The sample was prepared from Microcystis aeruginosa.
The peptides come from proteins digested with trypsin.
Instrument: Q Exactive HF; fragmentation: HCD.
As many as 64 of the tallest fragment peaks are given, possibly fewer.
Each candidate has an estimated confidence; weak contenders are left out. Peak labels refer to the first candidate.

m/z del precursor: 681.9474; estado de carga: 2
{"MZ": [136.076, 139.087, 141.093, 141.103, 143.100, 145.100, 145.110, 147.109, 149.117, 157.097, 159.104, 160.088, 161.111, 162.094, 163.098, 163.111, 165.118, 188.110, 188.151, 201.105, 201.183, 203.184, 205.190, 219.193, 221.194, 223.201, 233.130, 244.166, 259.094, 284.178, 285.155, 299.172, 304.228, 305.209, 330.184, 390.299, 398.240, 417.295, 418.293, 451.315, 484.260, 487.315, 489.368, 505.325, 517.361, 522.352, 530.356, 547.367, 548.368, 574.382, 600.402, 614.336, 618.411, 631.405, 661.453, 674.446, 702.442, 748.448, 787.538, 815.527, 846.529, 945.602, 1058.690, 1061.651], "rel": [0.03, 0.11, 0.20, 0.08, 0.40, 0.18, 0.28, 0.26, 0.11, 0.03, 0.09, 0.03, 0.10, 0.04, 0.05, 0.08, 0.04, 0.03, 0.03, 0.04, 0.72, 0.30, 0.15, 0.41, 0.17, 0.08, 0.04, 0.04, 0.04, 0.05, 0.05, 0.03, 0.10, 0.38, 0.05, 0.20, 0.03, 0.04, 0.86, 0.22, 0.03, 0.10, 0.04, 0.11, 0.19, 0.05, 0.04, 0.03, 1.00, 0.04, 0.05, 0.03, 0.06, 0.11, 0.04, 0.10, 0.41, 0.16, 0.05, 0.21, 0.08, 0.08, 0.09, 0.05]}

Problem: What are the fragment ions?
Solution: y1 at 451.315 | y2 at 548.368 | y3 at 661.453 | y6 at 846.529 | y7 at 945.602 | b1 at 418.293 | b2 at 517.361 | b3 at 574.382 | b4 at 631.405 | b5 at 702.442 | b6 at 815.527 | y2-H2O at 530.356 | a1 at 390.299 | a2 at 489.368 | a5 at 674.446 | internal VGGA at 285.155 | internal GGAI at 299.172 | cleaved tag at 305.209

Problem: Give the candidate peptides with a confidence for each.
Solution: (+304.21)-IVGGAIPK(+304.21)
Confidence: very strong

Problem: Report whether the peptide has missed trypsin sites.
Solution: None were missed.

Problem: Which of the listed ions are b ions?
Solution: b1, b2, b3, b4, b5 and b6.

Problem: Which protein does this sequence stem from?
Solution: Elongation factor G (fus, B0JSE1), residues 516 to 523.